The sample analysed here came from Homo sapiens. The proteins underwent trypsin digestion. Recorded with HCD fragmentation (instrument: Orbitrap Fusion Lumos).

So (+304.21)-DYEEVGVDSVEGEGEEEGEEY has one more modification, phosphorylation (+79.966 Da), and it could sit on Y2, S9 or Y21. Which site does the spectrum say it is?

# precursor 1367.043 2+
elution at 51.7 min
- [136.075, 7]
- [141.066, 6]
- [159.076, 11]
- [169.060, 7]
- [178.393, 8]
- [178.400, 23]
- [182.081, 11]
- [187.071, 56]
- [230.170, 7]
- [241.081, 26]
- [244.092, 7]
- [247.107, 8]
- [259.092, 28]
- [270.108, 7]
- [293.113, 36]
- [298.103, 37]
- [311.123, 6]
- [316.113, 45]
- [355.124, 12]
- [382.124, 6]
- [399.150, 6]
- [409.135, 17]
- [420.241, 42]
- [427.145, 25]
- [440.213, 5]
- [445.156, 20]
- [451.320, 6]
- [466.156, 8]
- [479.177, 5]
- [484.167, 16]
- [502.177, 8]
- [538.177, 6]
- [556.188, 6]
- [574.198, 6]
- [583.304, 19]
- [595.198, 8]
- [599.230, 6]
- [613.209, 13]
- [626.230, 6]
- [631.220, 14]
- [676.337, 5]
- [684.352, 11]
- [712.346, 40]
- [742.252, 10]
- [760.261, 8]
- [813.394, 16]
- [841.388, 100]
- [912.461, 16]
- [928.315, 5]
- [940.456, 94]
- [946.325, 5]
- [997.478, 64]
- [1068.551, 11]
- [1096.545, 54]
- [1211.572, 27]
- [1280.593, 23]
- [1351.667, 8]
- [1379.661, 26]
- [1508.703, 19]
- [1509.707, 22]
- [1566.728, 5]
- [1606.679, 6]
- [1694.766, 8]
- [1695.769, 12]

The site of modification is S9; the peptide is (+304.21)-DYEEVGVDS(+79.97)VEGEGEEEGEEY. A fit to b4 at 841.388, b5 at 940.456 and b6 at 997.478 is obtained with S9 and not with Y2. Agreement with y1 at 182.081, y2 at 311.123 and b11 at 1606.679 is found for S9 but not for Y21.

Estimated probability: 99%
Interpreted peaks:
- 182.081: y1 +Y
- 311.123: y2 +E
- 626.230: y5 +EGE
- 420.241: b1 +(+304.21)-D
- 583.304: b2 +Y
- 712.346: b3 +E
- 841.388: b4 +E
- 940.456: b5 +V
- 997.478: b6 +G
- 1096.545: b7 +V
- 1211.572: b8 +D
- 1606.679: b11 +S(+79.97)VE
- 293.113: y2-H2O
- 479.177: y4-H2O
- 1280.593: b9-H3PO4
- 1379.661: b10-H3PO4
- 1508.703: b11-H3PO4
- 1694.766: b13-H3PO4
- 684.352: a3
- 813.394: a4
- 912.461: a5
- 1068.551: a7
- 159.076: int EG-CO
- 169.060: int EG-H2O
- 187.071: int EG
- 241.081: int EE-H2O
- 244.092: int GEG
- 259.092: int EE
- 298.103: int EGE-H2O
- 316.113: int EGE
- 445.156: int EGEE
- 136.075: imm(Y)
- 1509.707: b11-H3PO4 isotope
- 1695.769: b13-H3PO4 isotope